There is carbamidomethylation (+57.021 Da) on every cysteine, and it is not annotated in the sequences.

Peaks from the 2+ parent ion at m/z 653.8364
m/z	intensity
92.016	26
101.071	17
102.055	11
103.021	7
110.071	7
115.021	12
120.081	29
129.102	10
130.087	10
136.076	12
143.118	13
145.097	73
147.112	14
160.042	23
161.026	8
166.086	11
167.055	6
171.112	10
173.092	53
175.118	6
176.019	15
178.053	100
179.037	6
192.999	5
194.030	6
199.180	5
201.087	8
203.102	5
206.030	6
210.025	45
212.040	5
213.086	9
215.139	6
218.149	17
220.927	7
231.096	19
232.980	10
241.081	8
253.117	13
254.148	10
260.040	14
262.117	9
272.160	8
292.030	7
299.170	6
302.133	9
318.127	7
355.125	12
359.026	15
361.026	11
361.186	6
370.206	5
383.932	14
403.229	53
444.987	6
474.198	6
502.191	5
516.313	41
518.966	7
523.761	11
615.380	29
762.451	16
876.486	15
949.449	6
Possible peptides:
1. TAEENFVIGQAK: very high
PTMs: none
Theoretical neutral mass: 1305.6565 Da
Precursor error: +1.4 ppm
Matched intensity: 42%
Bonds covered: 9 of 11
Protein: Transketolase-like protein 2 (Tktl2, Q9D4D4)
Residues: 487-498
Protein's organism: Mus musculus
Precursor neutral mass: 1305.658 Da
Cleavage: one end was not made by the enzyme
Fragment matches:
147.112: y1 +K
218.149: y2 +A
403.229: y4 +GQ
516.313: y5 +I
615.380: y6 +V
762.451: y7 +F
876.486: y8 +N
173.092: b2 +TA
302.133: b3 +E
129.102: y1-H2O
130.087: y1-NH3
145.097: a2
299.170: internal IGQ
361.186: internal NFV
370.206: internal IGQA
101.071: immonium Q
102.055: immonium E
120.081: immonium F

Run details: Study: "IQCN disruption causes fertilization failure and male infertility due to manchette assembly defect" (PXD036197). The sample comes from Mus musculus. Sample details: strain: C57BL/6J; material: testis; time: 8 weeks of age; extract: calmodulin immunoprecipitation eluate. Peptides were generated by digestion with trypsin. MS instrument: Q Exactive HF. The software merged each recognised isotope cluster into one peak at charge 1.